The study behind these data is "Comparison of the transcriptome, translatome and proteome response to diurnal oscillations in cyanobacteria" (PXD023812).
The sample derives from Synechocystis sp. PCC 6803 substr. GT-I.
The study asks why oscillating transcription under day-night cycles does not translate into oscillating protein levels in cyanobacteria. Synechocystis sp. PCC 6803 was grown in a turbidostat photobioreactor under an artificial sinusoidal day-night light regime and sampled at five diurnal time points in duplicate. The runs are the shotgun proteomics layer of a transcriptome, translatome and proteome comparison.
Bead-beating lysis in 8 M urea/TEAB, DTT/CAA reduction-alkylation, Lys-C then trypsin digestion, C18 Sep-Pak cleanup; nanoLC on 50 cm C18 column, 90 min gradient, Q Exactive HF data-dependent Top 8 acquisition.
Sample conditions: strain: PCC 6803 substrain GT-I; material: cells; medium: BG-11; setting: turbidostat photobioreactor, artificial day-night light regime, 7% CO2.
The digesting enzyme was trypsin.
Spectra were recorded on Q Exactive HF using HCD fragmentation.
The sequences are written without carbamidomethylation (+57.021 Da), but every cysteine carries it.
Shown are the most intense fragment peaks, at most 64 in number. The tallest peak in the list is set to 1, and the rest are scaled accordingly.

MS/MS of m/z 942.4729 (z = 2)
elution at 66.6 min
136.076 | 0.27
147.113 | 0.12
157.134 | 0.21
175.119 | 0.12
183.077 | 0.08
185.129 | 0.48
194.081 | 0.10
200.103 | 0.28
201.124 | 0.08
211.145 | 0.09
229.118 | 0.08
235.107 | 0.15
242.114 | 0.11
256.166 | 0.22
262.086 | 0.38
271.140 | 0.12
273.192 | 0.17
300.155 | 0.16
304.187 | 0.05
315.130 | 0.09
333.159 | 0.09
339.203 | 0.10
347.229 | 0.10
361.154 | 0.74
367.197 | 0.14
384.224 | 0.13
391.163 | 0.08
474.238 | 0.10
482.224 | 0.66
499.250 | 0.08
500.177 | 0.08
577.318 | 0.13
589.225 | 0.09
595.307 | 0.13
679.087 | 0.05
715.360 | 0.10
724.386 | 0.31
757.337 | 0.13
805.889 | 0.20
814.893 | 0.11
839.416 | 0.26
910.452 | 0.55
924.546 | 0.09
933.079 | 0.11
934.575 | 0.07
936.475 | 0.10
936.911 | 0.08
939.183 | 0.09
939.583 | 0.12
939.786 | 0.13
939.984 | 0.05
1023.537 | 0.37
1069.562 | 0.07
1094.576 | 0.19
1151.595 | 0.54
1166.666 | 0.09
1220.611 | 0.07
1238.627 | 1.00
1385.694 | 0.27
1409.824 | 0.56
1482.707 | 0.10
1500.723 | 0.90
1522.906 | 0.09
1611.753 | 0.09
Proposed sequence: LAAQN(+0.98)FSGAIADFTESIK - 0.99
Modified residues: deamidation on N5 | Molecular formula: C84H130N20O29 | Calculated monoisotopic mass: 1882.9313 Da | Precursor error: -0.0 ppm | Bond coverage: 14 of 17 | Protein: Mitochondrial outer membrane 72K protein (mom72, P72802) | Location: 53-70 | Organism: Synechocystis sp. | Residues the ladder does not order: L1-A2, T14-E15, S16-I17
Peak labels: 147.113 y1 | 347.229 y3 | 577.318 y5 | 724.386 y6 | 839.416 y7 | 910.452 y8 | 1023.537 y9 | 1094.576 y10 | 1151.595 y11 | 1238.627 y12 | 1385.694 y13 | 1500.723 y14 | 814.893 y15++ | 185.129 b2 | 256.166 b3 | 384.224 b4 | 499.250 b5 | 1220.611 y12-H2O | 1482.707 y14-H2O | 1611.753 y15-NH3 | 805.889 y15-H2O++ | 367.197 b4-NH3 | 482.224 b5-NH3 | 157.134 a2 | 200.103 internal AQ | 201.124 internal SI | 235.107 internal FS | 271.140 internal AAQ | 300.155 internal IAD | 315.130 internal AQN(+0.98) | 391.163 internal QN(+0.98)F